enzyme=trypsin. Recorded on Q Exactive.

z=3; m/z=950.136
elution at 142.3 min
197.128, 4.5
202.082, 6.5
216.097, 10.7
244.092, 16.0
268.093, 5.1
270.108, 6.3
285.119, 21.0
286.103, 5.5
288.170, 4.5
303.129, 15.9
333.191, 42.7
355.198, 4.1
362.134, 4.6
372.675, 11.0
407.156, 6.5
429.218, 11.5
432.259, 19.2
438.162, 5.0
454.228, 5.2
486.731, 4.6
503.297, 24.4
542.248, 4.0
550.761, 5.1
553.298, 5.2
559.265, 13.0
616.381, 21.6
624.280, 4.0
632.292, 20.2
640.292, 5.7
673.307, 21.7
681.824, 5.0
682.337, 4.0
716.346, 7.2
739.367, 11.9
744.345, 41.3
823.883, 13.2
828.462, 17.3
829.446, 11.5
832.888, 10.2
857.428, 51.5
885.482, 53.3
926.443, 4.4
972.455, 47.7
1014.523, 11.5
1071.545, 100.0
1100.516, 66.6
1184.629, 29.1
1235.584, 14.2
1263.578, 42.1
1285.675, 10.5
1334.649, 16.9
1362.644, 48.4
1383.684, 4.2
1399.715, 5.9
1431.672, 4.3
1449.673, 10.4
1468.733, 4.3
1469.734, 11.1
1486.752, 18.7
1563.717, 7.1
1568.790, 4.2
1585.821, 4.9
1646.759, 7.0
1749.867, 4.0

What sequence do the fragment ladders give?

The precursor, m/z 950.136 with charge state 3+, has neutral mass 2847.386 Da.

y ions, from the C-terminus, starting at water plus a proton (19.018):
y2 333.191: +314.173 = a gap consistent with K + W
y3 432.259: +99.068 = V
y4 503.297: +71.038 = A
y5 616.381: +113.084 = L/I
y7 828.462: +212.081 = a gap consistent with D + P
y8 885.482: +57.020 = G
y9 1014.523: +129.041 = E
y10 1071.545: +57.022 = G
y11 1184.629: +113.084 = L/I
y12 1285.675: +101.046 = T
y13 1399.715: +114.040 = N
y14 1486.752: +87.037 = S
y15 1585.821: +99.069 = V
Mass difference, last y ion to MH+: 1262.57 = an unassigned stretch

Start at 1.007 (a proton) and follow the b series from the N-terminus:
b(n) 559.265: +558.258 = an unassigned stretch
b(n) 673.307: +114.042 = N
b(n) 744.345: +71.038 = A
b(n) 857.428: +113.083 = L/I
b(n) 972.455: +115.027 = D
b(n) 1100.516: +128.061 = Q
b(n) 1263.578: +163.062 = Y
b(n) 1362.644: +99.066 = V
b(n) 1449.673: +87.029 = S
b(n) 1563.717: +114.044 = N

Sequence with mass gaps: <558.258>NALDQYVSNTLGEG<212.081>LAV<314.173>. L = Leu or Ile.

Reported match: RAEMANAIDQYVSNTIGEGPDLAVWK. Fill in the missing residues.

558.258 Da is RAEMA, whose residues add up to 558.258.
212.081 Da is PD, whose residues add up to 212.080.
314.173 Da is WK, whose residues add up to 314.174.
The whole peptide comes to 2847.386 Da, against 2847.386 measured.

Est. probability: 99%
Annotation:
- 202.08: internal SN
- 216.10: internal NT
- 244.09: internal DQ
- 270.11: internal GPD
- 285.12: internal SNT-18
- 303.13: internal SNT
- 333.19: y2
- 372.68: b7^2+
- 407.16: internal DQY
- 429.22: b8^2+
- 432.26: y3
- 486.73: b9^2+
- 503.30: y4
- 550.76: b10^2+
- 559.27: b5
- 616.38: y5
- 632.29: b11^2+
- 673.31: b6
- 681.82: b12^2+
- 716.35: a7
- 744.35: b7
- 823.88: b15-18^2+
- 828.46: y7
- 832.89: b15^2+
- 857.43: b8
- 885.48: y8
- 972.46: b9
- 1014.52: y9
- 1071.55: y10
- 1100.52: b10
- 1184.63: y11
- 1235.58: a11
- 1263.58: b11
- 1285.68: y12
- 1334.65: a12
- 1362.64: b12
- 1399.72: y13
- 1431.67: b13-18
- 1449.67: b13
- 1468.73: y14-18
- 1469.73: y14-17
- 1486.75: y14
- 1563.72: b14
- 1568.79: y15-17
- 1585.82: y15
- 1646.76: b15-18